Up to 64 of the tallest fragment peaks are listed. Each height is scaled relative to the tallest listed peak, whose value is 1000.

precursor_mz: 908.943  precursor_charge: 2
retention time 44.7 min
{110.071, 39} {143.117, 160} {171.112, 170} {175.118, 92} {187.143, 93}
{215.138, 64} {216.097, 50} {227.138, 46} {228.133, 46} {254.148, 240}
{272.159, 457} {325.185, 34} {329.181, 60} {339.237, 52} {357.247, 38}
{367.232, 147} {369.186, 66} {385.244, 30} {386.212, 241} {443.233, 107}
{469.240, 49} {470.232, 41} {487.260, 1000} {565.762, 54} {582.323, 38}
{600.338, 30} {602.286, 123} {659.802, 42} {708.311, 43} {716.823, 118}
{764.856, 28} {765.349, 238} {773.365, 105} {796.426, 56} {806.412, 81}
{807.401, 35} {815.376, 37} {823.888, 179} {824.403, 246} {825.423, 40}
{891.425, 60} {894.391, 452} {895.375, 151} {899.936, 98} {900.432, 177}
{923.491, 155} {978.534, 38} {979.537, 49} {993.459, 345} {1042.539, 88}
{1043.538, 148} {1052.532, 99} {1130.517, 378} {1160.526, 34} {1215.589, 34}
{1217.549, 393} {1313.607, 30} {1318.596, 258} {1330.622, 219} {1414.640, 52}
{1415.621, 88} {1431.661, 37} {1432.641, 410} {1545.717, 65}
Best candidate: GITINTSHVEYDTPNR
Confidence: 0.99
Mods: none
Molecular formula: C77H121N23O28
Theoretical neutral mass: 1815.8751 Da
Explained intensity: 86%
Observed mass: 1815.871 Da
Matched peaks: Imm-H (110.071), a2 (143.117), b2 (171.112), y1 (175.118), int IT-CO (187.143), int IT (215.138), int NT (216.097), int IN (228.133), b3-H2O (254.148), b3 (272.159), int TIN (329.181), a4 (357.247), b4-H2O (367.232), y3-NH3 (369.186), b4 (385.244), y3 (386.212), y4-NH3 (470.232), y4 (487.260), y9 2+ (565.762), b6-H2O (582.323), b6 (600.338), y5 (602.286), y11 2+ (659.802), y12-NH3 2+ (708.311), y12 2+ (716.823), b14 2+ (764.856), y6 (765.349), y13 2+ (773.365), b8-H2O (806.412), b8-NH3 (807.401), y14-NH3 2+ (815.376), y14 2+ (823.888), y7 (894.391), precursor-H2O 2+ (899.936), precursor-NH3 2+ (900.432), b9 (923.491), y8 (993.459), b10 (1052.532), y9 (1130.517), b11 (1215.589), y10 (1217.549), y11 (1318.596), b12 (1330.622), b13-NH3 (1414.640), y12-NH3 (1415.621), b13 (1431.661), y12 (1432.641), y13 (1545.717)

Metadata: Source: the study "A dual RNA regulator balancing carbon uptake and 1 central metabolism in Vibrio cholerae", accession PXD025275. The sample analysed here came from Vibrio cholerae O1 biovar El Tor str. N16961. Sample details: material: cell lysate immunoprecipitate; genotype: wild type with SPA-tagged vcdP over-expression plasmid; treatment: anti-FLAG pull-down; medium: LB; time: mid-log phase. Protein cleavage by trypsin. How were the spectra acquired? On Q Exactive Plus, using HCD.